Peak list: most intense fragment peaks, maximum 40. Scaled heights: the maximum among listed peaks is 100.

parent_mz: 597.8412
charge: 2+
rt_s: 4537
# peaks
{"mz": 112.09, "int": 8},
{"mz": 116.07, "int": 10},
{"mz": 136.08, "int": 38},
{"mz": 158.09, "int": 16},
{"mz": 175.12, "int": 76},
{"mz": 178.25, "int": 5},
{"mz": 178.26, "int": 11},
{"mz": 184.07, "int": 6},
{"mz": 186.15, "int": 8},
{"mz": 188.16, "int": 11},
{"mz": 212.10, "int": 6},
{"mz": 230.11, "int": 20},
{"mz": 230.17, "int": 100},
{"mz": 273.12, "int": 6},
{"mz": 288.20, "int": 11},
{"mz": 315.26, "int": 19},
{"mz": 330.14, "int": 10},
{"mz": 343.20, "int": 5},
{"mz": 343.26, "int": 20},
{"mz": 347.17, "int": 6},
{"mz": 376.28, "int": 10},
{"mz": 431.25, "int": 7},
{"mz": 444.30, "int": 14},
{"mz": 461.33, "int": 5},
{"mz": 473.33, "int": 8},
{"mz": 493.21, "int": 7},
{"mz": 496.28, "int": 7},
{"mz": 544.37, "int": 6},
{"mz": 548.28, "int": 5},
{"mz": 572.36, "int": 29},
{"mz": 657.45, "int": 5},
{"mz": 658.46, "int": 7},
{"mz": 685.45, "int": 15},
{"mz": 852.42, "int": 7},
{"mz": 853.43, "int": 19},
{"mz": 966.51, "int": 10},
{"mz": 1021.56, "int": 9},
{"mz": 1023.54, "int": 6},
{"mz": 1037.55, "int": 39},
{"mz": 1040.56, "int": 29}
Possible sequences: {"(tmt)-LTQLYGDR": "fair, 70%", "(tmt)-ITQLYGDR": "speculative, 30%"}
I/L variants: identical fragment masses.
Matched peaks (top candidate): y1 = 175.12, y3 = 347.17, y7 = 852.42, b1 = 343.26, b2 = 444.30, b3 = 572.36, b4 = 685.45, y1-NH3 = 158.09, y2-NH3 = 273.12, y3-NH3 = 330.14, y4-NH3 = 493.21, a1 = 315.26, a3 = 544.37, a4 = 657.45, internal TQ-H2O = 212.10, internal TQ = 230.11, internal TQL = 343.20, imm R-NH3 = 112.09, imm Y = 136.08, whole tag = 230.17

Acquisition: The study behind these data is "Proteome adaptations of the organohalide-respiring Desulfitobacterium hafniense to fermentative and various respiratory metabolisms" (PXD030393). Taxonomy: Desulfitobacterium hafniense DCB-2. Sample conditions: strain: DCB-2; material: cells; extract: OFF-Gel peptide fraction; fraction: 07. Digestion protease: trypsin. Data were collected with HCD fragmentation on Orbitrap Fusion Lumos.